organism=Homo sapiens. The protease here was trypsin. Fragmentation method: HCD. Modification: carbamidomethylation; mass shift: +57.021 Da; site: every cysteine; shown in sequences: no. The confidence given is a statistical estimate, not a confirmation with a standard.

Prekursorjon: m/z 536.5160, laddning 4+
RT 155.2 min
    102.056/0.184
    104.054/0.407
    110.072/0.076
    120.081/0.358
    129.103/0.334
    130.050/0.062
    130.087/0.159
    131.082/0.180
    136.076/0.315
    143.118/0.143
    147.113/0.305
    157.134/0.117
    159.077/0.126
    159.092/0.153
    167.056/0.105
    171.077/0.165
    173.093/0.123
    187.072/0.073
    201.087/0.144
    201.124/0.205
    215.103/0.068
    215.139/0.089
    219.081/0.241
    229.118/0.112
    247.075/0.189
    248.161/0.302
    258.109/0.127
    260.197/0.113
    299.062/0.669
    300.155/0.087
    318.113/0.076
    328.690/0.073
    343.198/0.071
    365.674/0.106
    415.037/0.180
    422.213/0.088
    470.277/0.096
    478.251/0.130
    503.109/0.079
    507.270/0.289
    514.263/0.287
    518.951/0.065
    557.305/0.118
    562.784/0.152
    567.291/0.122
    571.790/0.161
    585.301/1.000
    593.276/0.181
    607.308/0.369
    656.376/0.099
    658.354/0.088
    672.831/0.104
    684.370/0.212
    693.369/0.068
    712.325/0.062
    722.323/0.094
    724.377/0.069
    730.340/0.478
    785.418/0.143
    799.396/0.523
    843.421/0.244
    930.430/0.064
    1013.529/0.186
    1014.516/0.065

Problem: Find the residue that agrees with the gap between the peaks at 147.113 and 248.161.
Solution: The match is threonine (T): gap 101.048, residue mass 101.048.

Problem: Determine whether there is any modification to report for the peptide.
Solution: Yes. The peptide carries the following: deamidation on N7.

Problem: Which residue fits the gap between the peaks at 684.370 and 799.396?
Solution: The distance between the peaks is 115.026, which fits the residue mass of asparagine (N) with deamidation, 115.027.

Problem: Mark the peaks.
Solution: 147.113 = y1 +K, 248.161 = y2 +T, 478.251 = y4 +TE, 593.276 = y5 +D, 730.340 = y6 +H, 365.674 = y6^2, 843.421 = y7 +I, 422.213 = y7^2, 1013.529 = y9 +GI, 507.270 = y9^2, 571.790 = y10^2 +E, 607.308 = y11^2 +A, 672.831 = y12^2 +M, 514.263 = b4, 585.301 = b5 +A, 684.370 = b6 +V, 799.396 = b7 +N(+0.98), 930.430 = b8 +M, 129.103 = y1-18, 130.087 = y1-17, 712.325 = y6-18, 562.784 = y10-18^2, 567.291 = b5-18, 102.056 = a1, 557.305 = a5, 656.376 = a6, 159.077 = int. EG-28, 173.093 = int. EA-28, 187.072 = int. EG, 201.087 = int. EA, 201.124 = int. VE-28, 215.103 = int. VN(+0.98), 219.081 = int. N(+0.98)M-28, 229.118 = int. VE, 247.075 = int. N(+0.98)M, 258.109 = int. AEG, 300.155 = int. VEA, 318.113 = int. N(+0.98)MA, 104.054 = immonium M, 110.072 = immonium H

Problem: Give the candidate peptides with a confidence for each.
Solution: ERVEAVN(+0.98)MAEGIIHDTETK, probability 99%

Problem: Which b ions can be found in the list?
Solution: b4, b5, b6, b7 and b8.

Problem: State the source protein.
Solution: Stress-70 protein, mitochondrial (HSPA9, P38646), residues 577 to 595.

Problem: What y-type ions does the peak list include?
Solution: y1, y2, y4, y5, y6, y7, y9, y10, y11 and y12.

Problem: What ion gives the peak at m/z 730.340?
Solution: m/z 730.340 corresponds to y6, i.e. the last 6 residues (HDTETK), charge 1+.